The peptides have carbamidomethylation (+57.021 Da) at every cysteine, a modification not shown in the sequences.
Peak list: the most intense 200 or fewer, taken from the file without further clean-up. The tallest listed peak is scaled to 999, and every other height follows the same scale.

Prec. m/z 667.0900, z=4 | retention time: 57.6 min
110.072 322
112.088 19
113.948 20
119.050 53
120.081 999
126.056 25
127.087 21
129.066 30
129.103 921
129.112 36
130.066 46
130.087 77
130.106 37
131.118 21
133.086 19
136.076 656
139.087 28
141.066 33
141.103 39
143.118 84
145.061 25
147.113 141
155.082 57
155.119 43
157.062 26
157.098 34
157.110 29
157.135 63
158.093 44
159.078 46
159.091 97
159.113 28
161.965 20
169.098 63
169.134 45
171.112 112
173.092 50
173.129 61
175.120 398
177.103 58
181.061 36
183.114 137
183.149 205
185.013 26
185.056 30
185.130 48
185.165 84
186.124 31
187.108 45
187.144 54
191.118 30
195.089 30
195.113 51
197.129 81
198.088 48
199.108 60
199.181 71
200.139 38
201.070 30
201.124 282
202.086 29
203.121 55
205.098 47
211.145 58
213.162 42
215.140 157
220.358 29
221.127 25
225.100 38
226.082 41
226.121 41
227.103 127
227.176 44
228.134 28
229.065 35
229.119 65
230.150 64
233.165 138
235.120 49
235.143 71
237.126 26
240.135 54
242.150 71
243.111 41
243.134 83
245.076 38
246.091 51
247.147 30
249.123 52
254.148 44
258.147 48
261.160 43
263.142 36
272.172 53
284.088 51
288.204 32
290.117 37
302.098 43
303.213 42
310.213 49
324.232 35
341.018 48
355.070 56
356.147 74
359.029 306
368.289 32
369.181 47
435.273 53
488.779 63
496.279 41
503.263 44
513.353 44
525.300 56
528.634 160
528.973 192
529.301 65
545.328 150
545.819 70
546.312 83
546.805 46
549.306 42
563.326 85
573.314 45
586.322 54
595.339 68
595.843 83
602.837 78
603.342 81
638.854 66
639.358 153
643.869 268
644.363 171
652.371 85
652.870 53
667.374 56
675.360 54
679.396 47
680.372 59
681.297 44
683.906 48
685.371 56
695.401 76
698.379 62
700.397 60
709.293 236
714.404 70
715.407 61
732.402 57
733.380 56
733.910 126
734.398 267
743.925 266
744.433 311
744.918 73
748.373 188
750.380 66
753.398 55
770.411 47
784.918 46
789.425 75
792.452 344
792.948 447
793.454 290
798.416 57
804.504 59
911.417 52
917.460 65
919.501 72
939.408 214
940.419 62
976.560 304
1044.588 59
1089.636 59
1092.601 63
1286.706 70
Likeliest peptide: EAEPHYMVLEYVDLGDLKQFLR (0.99)
PTMs: none
Molecular formula: C122H185N29O36S
Matched intensity: 30%
Taxon: Homo sapiens
Order taken from the database: E1-M7, V8-L9, G15-D16, L17-K18
Peak identities:
* 175.120 = y1
* 288.204 = y2
* 435.273 = y3
* 563.326 = y4
* 804.504 = y6
* 976.560 = y8
* 488.779 = y8^2
* 1089.636 = y9
* 545.328 = y9^2
* 602.837 = y10^2
* 652.371 = y11^2
* 733.910 = y12^2
* 798.416 = y13^2
* 603.342 = y15^3
* 157.110 = y1-H2O
* 158.093 = y1-NH3
* 546.312 = y4-NH3
* 1286.706 = y11-NH3
* 643.869 = y11-NH3^2
* 789.425 = y13-H2O^2
* 709.293 = b6-H2O
* 939.408 = b8-H2O
* 173.092 = a2
* 110.072 = Imm-H
* 112.088 = Imm-R-NH3
* 120.081 = Imm-F
* 129.112 = Imm-R
* 136.076 = Imm-Y
* 652.870 = y11^2 M+1
* 940.419 = b8-H2O M+1

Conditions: Species: Homo sapiens. Protein cleavage by trypsin. Fragmentation was done with HCD.